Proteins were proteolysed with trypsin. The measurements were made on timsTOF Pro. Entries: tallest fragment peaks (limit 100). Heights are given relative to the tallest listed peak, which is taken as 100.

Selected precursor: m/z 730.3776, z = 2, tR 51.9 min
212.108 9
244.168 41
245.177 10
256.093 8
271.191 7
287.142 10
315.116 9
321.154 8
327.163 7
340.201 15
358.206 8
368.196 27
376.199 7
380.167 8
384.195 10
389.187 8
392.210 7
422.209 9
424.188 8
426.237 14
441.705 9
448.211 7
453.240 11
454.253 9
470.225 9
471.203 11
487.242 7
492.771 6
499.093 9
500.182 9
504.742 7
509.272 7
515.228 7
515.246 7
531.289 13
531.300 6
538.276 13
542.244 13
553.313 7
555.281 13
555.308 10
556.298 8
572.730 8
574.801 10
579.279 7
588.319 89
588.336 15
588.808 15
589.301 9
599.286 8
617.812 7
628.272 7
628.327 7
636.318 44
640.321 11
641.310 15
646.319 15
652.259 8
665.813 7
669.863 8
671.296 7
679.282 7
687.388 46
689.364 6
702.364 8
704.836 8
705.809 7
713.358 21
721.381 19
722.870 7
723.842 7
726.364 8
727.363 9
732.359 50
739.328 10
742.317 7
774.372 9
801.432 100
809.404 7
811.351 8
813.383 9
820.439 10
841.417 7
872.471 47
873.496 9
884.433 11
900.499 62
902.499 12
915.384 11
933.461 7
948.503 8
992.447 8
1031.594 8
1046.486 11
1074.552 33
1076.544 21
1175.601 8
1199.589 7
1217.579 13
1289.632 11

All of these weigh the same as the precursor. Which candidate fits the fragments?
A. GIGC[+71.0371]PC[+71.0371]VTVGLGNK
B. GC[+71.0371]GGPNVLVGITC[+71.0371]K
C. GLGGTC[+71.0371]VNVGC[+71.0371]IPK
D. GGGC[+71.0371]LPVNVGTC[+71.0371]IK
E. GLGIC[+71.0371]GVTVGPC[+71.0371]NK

The answer is C, GLGGTC[+71.0371]VNVGC[+71.0371]IPK. In terms of matched b and y ions, the counts are 2 for A, 2 for B, 9 for C, 0 for D and 2 for E.

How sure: firm, 99%
What each peak is: y2 244.168, b5-H2O 368.196, y4 531.300, b6-H2O 542.244, y5 588.319, y12-H2O++ 636.318, b7-H2O 641.310, y6 687.388, prec-H2O++ 721.381, y7 801.432, y8 900.499, y9 1074.552, y10 1175.601, y12 1289.632